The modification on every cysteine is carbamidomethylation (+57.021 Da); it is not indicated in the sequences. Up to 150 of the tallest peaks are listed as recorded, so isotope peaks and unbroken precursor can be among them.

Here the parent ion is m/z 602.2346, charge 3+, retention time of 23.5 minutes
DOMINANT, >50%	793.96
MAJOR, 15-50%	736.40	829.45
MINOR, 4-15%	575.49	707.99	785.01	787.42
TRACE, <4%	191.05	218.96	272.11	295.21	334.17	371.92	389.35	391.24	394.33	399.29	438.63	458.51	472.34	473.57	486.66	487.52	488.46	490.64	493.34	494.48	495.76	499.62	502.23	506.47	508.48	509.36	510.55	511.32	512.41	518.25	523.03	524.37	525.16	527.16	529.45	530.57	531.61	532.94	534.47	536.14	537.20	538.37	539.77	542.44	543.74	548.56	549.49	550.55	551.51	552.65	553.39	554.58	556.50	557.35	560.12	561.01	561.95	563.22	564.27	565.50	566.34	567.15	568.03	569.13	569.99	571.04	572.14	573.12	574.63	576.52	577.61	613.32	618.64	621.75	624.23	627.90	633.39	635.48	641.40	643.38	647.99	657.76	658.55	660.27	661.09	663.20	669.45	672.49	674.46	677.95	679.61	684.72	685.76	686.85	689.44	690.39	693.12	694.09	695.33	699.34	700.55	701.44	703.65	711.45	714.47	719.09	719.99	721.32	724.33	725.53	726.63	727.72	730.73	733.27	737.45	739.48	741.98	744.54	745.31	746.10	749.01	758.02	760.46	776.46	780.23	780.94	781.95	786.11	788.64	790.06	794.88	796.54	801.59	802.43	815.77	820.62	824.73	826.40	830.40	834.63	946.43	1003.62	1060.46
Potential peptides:
  FADGCGHNCSYCQTK | near certain
Elemental formula: C72H105N23O26S3
Calculated monoisotopic mass: 1803.6763 Da
Precursor mass error: +3.1 ppm
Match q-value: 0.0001
Neutral mass: 1803.682 Da
Peaks accounted for: a2 = 191.05; b2 = 218.96; y10^2+ = 627.90; y11^2+ = 707.99; y12^2+ = 736.40; y13-H2O^2+ = 785.01; y13^2+ = 793.96; y14^2+ = 829.45

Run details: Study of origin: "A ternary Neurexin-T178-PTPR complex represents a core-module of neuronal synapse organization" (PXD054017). Organisms in this study: Mus musculus and Rattus norvegicus. Sample details: material: brain membrane fraction; treatment: control IgG affinity purification; method: Orbitrap Elite, CID top10. Enzymatic digestion was performed using trypsin. The spectra were recorded with CID fragmentation. Fragment tolerance: 0.5 m/z.